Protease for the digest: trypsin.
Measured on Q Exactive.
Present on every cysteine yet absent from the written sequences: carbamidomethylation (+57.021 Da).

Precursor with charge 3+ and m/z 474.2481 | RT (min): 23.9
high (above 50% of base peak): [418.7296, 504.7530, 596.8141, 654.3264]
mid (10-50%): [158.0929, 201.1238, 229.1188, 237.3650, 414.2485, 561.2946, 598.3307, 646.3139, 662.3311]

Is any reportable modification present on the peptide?
None to report.

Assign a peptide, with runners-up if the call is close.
{"LDAIGDHERPAAR": "almost certain"}

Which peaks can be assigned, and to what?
{"414.2485": "y4", "418.7296": "y7^2", "504.7530": "y9^2", "561.2946": "y10^2", "596.8141": "y11^2", "654.3264": "y12^2", "229.1188": "b2", "158.0929": "y1-NH3", "201.1238": "a2"}